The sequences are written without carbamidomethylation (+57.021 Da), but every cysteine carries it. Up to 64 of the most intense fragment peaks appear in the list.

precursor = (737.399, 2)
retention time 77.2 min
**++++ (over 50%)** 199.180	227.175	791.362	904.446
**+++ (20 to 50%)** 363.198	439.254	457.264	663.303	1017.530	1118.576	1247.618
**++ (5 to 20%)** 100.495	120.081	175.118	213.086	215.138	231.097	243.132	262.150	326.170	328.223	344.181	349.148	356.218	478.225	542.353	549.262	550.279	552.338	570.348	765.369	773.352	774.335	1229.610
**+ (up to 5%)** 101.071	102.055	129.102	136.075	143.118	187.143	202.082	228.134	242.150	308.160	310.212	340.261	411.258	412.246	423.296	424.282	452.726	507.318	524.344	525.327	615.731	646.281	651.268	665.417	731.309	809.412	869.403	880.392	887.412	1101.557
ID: LLETILQNADTSR (prob. 99%)
Molecular formula: C62H108N18O23 | Calculated monoisotopic mass: 1472.7835 Da | Explained intensity: 87% | Bond coverage: 11 of 12 | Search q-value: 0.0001 | Neutral mass: 1472.783 Da | Stretches of unproven order: none
Identified fragments:
101.071,immonium Q
102.055,immonium E
175.118,y1
187.143,int(TI-CO)
199.180,a2
213.086,int(ET-H2O)
215.138,int(TI)
227.175,b2
231.097,int(ET)
242.150,int(LQ)
243.132,int(LE)
262.150,y2
326.170,int(LET-H2O)
328.223,a3
344.181,int(LET)
356.218,b3
363.198,y3
439.254,b4-H2O
452.726,y8++
457.264,b4
478.225,y4
542.353,a5
549.262,y5
552.338,b5-H2O
570.348,b5
646.281,y6-NH3
663.303,y6
665.417,b6-H2O
773.352,y7-H2O
774.335,y7-NH3
791.362,y7
887.412,y8-NH3
904.446,y8
1017.530,y9
1101.557,y10-NH3
1118.576,y10
1229.610,y11-H2O
1247.618,y11

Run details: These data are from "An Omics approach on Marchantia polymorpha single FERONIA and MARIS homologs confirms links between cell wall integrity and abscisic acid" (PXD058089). Sample source (organism): Marchantia polymorpha. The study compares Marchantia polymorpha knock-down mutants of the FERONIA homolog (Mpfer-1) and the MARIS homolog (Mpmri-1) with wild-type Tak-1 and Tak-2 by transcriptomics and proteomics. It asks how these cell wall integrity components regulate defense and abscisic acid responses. Conditions of this sample: run type: fraction series; material: thallus with rhizoids; pooled conditions: Tak-1, Tak-2, Mpfer-1, Mpmri-1; extract: strong cation exchange fractionation; fraction: SCX fraction 7. Enzyme: trypsin. Instrument: Q Exactive Plus, HCD.